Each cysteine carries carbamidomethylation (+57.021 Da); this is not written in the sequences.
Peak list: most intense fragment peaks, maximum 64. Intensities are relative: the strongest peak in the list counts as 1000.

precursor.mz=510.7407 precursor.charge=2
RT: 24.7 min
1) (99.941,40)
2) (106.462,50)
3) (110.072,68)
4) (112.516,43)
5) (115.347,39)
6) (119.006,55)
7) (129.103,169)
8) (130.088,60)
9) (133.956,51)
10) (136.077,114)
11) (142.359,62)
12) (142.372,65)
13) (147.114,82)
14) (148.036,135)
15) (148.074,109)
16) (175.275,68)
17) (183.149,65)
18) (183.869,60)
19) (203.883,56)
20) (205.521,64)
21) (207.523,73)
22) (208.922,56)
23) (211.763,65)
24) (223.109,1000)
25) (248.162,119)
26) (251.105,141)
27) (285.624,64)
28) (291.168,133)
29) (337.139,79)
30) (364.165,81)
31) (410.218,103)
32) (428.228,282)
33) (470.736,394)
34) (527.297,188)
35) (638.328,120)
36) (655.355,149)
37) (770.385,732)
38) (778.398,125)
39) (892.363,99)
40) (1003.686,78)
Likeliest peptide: SYDQVHSGK
Reliability: 99%
PTMs: none | Molecular formula: C43H65N13O16 | Share of listed intensity explained: 60% | Cleavages seen: 6 of 8 | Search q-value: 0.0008 | Protein match: Peroxisomal acyl-coenzyme A oxidase 1 (ACOX1, Q15067) | Order taken from the database: S1-Y2, S7-G8
Fragment annotation: imm(H) (110.07); y_1-H2O (129.10); y_1-NH3 (130.09); imm(Y) (136.08); y_1 (147.11); a_2 (223.11); b_2 (251.11); y_3 (291.17); y_4-H2O (410.22); y_4 (428.23); y_5 (527.30); y_6-NH3 (638.33); y_6 (655.36); y_7 (770.39)

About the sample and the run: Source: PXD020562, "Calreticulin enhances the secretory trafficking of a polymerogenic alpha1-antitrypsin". In terms of species, the sample is from Homo sapiens. Proteins were proteolysed with trypsin. Precursors were fragmented using HCD.